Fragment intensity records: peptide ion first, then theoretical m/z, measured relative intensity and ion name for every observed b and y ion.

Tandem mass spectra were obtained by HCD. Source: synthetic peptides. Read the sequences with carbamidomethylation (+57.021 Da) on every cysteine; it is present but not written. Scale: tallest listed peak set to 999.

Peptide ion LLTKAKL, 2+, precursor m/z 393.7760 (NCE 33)
	132.102, 120 y1
	227.175, 230 b2
	260.197, 410 y2
	280.692, 60 y5^2
	328.229, 170 b6^2
	331.234, 380 y3
	337.234, 150 y6^2
	459.329, 240 y4
	527.355, 50 b5
	560.377, 999 y5
	655.450, 130 b6
	673.461, 480 y6

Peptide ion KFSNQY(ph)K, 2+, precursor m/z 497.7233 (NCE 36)
	147.113, 383 y1
	276.171, 83 b2
	390.142, 782 y2
	518.201, 216 y3
	632.244, 216 y4
	719.276, 999 y5
	848.334, 133 b6
	866.344, 682 y6

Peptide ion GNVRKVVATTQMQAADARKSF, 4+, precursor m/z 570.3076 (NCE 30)
	166.086, 823 y1
	172.072, 176 b2
	253.118, 176 y2
	304.679, 705 y5^2
	327.706, 235 b6^2
	377.240, 294 b7^2
	397.711, 118 y7^2
	412.759, 235 b8^2
	433.230, 176 y8^2
	451.891, 118 y12^3
	463.283, 118 b9^2
	497.259, 176 y9^2
	513.806, 118 b10^2
	555.336, 294 b5
	562.779, 588 y10^2
	577.836, 999 b11^2
	608.352, 411 y5
	626.809, 411 y11^2
	643.356, 529 b12^2
	654.405, 235 b6
	677.333, 529 y12^2
	707.385, 294 b13^2
	723.378, 764 y6
	727.856, 881 y13^2
	742.904, 176 b14^2
	753.473, 118 b7
	763.375, 764 y14^2
	794.416, 646 y7
	812.909, 235 y15^2
	824.510, 176 b8
	865.453, 940 y8
	993.511, 176 y9

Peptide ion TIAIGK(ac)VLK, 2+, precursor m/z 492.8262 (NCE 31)
	147.113, 20 y1
	215.139, 330 b2
	260.197, 30 y2
	286.176, 130 b3
	359.265, 50 y3
	529.371, 20 y4
	586.392, 250 y5
	699.476, 180 y6
	770.513, 999 y7
	883.598, 10 y8

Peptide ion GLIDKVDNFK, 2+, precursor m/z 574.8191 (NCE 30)
	147.113, 430 y1
	171.113, 360 b2
	284.197, 140 b3
	294.181, 150 y2
	375.711, 190 y6^2
	399.224, 120 b4
	408.224, 260 y3
	433.224, 300 y7^2
	489.766, 959 y8^2
	523.251, 270 y4
	527.319, 50 b5
	546.308, 230 y9^2
	622.320, 509 y5
	626.387, 110 b6
	741.414, 120 b7
	750.414, 390 y6
	855.457, 140 b8
	865.441, 999 y7
	978.525, 440 y8
	1002.525, 100 b9

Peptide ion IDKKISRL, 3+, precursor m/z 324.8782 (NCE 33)
	229.118, 20 b2
	288.203, 30 y2
	308.711, 50 y5^2
	372.758, 140 y6^2
	375.235, 729 y3
	421.266, 30 b7^2
	430.272, 90 y7^2
	485.308, 80 b4
	488.319, 899 y4
	616.414, 999 y5

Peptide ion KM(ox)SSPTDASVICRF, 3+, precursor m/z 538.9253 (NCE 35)
	166.086, 330 y1
	274.131, 40 b5^2
	276.138, 40 b2
	298.155, 90 y4^2
	322.187, 90 y2
	324.655, 20 b6^2
	347.689, 20 y5^2
	363.170, 30 b3
	382.168, 80 b7^2
	417.687, 40 b8^2
	450.202, 210 b4
	461.203, 40 b9^2
	482.218, 519 y3
	595.302, 999 y4
	648.302, 80 b6
	694.370, 270 y5
	763.329, 190 b7
	781.403, 270 y6
	834.366, 60 b8
	852.440, 50 y7
	921.398, 60 b9
	967.467, 50 y8
	1020.467, 20 b10

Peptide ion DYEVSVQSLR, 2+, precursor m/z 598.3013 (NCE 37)
	175.119, 180 y1
	279.098, 480 b2
	288.203, 40 y2
	375.235, 120 y3
	408.140, 200 b3
	503.294, 200 y4
	602.362, 180 y5
	689.394, 999 y6
	788.462, 589 y7
	917.505, 440 y8

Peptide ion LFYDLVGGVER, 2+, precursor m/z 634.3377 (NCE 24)
	175.119, 40 y1
	261.160, 679 b2
	304.162, 50 y2
	403.230, 20 y3
	424.223, 80 b3
	460.251, 180 y4
	504.261, 160 y9^2
	517.273, 999 y5
	539.250, 220 b4
	577.796, 60 y10^2
	616.341, 619 y6
	652.334, 170 b5
	729.425, 210 y7
	751.403, 130 b6
	808.424, 30 b7
	844.452, 360 y8
	1007.516, 839 y9
	1154.584, 60 y10

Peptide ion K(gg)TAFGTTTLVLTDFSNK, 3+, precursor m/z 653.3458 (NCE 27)
	147.113, 40 y1
	261.156, 110 y2
	348.188, 120 y3
	412.711, 70 y7^2
	461.735, 70 b8^2
	462.245, 60 y8^2
	495.256, 190 y4
	518.277, 110 b9^2
	518.787, 90 y9^2
	562.298, 60 b4
	567.811, 100 b10^2
	610.283, 300 y5
	711.331, 829 y6
	720.367, 120 b6
	821.415, 90 b7
	824.415, 999 y7
	906.462, 80 b16^2
	922.463, 370 b8
	923.483, 779 y8
	1035.547, 340 b9
	1036.567, 300 y9
	1134.615, 180 b10

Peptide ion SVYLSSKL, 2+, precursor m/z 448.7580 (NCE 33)
	132.102, 50 y1
	187.108, 569 b2
	260.197, 490 y2
	347.229, 320 y3
	350.171, 180 b3
	355.708, 20 y6^2
	434.261, 999 y4
	547.345, 519 y5
	710.408, 759 y6

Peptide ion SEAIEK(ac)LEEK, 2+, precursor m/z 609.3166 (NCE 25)
	147.113, 70 y1
	217.082, 739 b2
	276.155, 100 y2
	288.119, 729 b3
	401.203, 170 b4
	405.198, 120 y3
	409.219, 30 y6^2
	465.761, 100 y7^2
	501.279, 230 y8^2
	518.282, 150 y4
	530.246, 50 b5
	565.801, 20 y9^2
	688.388, 290 y5
	700.351, 60 b6
	813.435, 50 b7
	817.430, 999 y6
	930.514, 509 y7
	942.478, 30 b8
	1001.551, 919 y8
	1071.521, 30 b9